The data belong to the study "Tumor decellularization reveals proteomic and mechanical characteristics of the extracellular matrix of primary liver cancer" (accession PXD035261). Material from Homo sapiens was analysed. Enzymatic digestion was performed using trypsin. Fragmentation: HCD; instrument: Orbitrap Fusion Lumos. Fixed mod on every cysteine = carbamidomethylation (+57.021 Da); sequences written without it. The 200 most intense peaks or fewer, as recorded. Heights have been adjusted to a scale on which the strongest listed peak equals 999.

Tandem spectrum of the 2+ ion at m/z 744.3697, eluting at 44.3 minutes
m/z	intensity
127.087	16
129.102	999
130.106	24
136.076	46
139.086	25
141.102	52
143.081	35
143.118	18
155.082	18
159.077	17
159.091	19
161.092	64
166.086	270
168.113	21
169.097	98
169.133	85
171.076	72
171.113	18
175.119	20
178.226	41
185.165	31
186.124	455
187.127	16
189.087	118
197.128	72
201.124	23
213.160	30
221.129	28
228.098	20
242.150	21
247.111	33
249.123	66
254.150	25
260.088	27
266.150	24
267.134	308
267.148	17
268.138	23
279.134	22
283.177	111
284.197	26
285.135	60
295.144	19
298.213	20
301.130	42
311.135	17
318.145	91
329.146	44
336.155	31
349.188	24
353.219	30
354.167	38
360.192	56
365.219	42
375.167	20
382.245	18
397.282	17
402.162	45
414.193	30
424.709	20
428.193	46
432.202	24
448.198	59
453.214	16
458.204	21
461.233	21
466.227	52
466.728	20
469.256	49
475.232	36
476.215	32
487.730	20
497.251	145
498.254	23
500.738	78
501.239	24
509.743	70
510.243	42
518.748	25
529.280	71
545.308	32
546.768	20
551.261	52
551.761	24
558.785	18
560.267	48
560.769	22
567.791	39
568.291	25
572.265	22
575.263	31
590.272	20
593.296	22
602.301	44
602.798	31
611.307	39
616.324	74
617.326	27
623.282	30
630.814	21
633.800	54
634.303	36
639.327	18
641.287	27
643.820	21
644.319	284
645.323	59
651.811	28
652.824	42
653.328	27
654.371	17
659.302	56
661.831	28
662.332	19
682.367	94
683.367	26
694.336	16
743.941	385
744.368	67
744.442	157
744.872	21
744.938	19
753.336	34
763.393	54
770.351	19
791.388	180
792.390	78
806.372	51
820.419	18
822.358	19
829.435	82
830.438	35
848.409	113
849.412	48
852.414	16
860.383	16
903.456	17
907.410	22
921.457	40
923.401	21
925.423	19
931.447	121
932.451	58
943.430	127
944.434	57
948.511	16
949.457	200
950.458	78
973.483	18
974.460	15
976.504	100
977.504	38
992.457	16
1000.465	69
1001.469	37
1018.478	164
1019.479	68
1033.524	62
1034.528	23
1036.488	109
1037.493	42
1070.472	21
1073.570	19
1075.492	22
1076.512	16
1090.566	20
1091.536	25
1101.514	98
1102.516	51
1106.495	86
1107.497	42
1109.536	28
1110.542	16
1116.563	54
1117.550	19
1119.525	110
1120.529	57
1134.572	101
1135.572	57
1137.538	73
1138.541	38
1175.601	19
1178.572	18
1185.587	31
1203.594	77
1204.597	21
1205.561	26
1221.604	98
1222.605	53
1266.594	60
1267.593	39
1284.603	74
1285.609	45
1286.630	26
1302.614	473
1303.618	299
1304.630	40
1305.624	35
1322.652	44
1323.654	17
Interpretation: GKPVYHFFGTSTF 0.99
PTMs: none; Theoretical neutral mass: 1486.7245 Da; Mass error: +0.2 ppm; Explained intensity: 51%; Bond coverage: 11 of 12; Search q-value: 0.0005; Observed mass: 1486.725 Da
What each peak is:
ion	m/z
y1	166.086
y2	267.134
y3	354.167
y6	659.302
y7	806.372
y8	943.430
y9	1106.495
y10	1205.561
y11	1302.614
y11++	651.811
b2	186.124
b3	283.177
b4	382.245
b5	545.308
b6	682.367
b7	829.435
b8	976.504
b9	1033.524
b10	1134.572
b10++	567.791
b11	1221.604
b11++	611.307
b12	1322.652
b12++	661.831
y2-H2O	249.123
y3-H2O	336.155
y6-H2O	641.287
y8-H2O	925.423
y11-H2O	1284.603
b2-H2O	168.113
b2-NH3	169.097
b3-NH3	266.150
b4-NH3	365.219
b10-H2O	1116.563
b10-NH3	1117.550
b10-H2O++	558.785
b11-H2O	1203.594
b11-H2O++	602.301
b12-H2O++	652.824
a6	654.371
a8	948.511
p++	744.368
int(GT)	159.077
int(TS-CO)	161.092
int(PV-CO)	169.133
int(TS-H2O)	171.076
int(TS)	189.087
int(PV)	197.128
int(FF-CO)	267.148
int(HF)	285.135
int(FF)	295.144
int(YH)	301.130
int(PVY)	360.192
int(HFF)	432.202
int(YHF)	448.198
int(FFGT)	453.214
int(PVYH)	497.251
int(PVYHF)	644.319
int(PVYHFF)	791.388
immonium Y	136.076
b2 isotope	187.127
y2 isotope	268.138
int(PVYH) isotope	498.254
b10++ isotope	568.291
b11-H2O++ isotope	602.798
int(PVYHF) isotope	645.323
b12-H2O++ isotope	653.328
b12++ isotope	662.332
b6 isotope	683.367
p++ isotope	744.872
int(PVYHFF) isotope	792.390
b7 isotope	830.438
y8 isotope	944.434
b8 isotope	977.504
b9 isotope	1034.528
y9 isotope	1107.497
b10 isotope	1135.572
b11-H2O isotope	1204.597
b11 isotope	1222.605
y11-H2O isotope	1285.609
y11 isotope	1303.618
y11 2nd isotope	1304.630
y11 3rd isotope	1305.624
b12 isotope	1323.654